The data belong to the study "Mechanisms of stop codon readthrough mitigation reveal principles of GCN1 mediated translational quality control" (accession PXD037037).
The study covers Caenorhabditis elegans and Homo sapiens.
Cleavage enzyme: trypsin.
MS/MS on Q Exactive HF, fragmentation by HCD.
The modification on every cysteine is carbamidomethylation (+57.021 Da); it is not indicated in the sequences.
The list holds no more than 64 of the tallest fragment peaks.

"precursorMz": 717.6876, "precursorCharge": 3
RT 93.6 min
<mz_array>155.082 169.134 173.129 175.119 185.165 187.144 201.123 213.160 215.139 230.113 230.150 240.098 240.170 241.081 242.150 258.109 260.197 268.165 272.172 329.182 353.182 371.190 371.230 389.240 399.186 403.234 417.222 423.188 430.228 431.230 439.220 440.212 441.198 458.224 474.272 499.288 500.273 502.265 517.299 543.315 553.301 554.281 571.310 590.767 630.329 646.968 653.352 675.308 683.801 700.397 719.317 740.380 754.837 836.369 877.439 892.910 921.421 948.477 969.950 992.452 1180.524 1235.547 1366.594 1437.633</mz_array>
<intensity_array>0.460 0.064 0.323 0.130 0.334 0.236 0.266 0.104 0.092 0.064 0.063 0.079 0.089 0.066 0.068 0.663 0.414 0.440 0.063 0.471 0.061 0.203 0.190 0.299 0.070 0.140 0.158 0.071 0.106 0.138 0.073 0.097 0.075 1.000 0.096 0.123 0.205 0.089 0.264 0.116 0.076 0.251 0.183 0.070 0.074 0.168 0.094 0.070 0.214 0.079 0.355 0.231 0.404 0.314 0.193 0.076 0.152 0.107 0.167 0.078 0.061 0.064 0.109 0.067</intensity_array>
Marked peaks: no ion series assigned
Proposed peptide: unassigned